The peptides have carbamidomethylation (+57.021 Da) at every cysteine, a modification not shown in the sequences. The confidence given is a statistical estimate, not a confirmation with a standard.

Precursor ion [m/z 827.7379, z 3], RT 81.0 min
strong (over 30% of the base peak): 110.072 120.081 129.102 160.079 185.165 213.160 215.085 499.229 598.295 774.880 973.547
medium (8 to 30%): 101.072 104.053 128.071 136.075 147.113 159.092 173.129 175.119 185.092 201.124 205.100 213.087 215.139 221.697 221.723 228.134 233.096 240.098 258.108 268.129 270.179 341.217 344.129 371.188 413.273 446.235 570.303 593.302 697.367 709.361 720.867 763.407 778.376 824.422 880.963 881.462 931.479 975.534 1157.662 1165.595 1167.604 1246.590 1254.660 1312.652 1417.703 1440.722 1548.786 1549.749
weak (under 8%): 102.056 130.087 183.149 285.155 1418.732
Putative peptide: MTEEQTLVMYSGHPLGLFPSSR as its M+1 isotope
Match confidence: 90%
Lower-ranked matches: nothing close
Elemental formula: C109H170N28O34S2 | Explained intensity: 59% | Backbone bonds with an ion: 13 of 21 | Protein match: Urocanate hydratase (UROC1, Q96N76) | Species: Homo sapiens | Residues whose order the peaks leave open: M1-T2, E3-Q5, G12-H13, P14-L15, G16-L17, P19-S21
Interpreted peaks: {"immonium Q": 101.072, "immonium E": 102.056, "immonium M": 104.053, "immonium H": 110.072, "immonium F": 120.081, "immonium Y": 136.075, "y1": 175.119, "int(PS)": 185.092, "int(LV-CO)": 185.165, "a2": 205.100, "int(LV)": 213.160, "b2-H2O": 215.085, "int(TL)": 215.139, "b2": 233.096, "int(EQ-H2O)": 240.098, "int(EQ)": 258.108, "b3-H2O": 344.129, "y4": 446.235, "y5": 593.302, "y13^2+": 709.361, "y7": 763.407, "y14^2+": 774.880, "y15^2+": 824.422, "y16^2+": 880.963, "y16^2+ iso1": 881.462, "y17^2+": 931.479, "y9": 973.547, "y11": 1167.604, "y12": 1254.660, "y13": 1417.703, "y14": 1548.786}

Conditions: The sample is from Homo sapiens. Sample details: material: liver tissue; method: LC-MS/MS, Q Exactive HF. The peptides come from proteins digested with trypsin. Fragment ions were generated by HCD.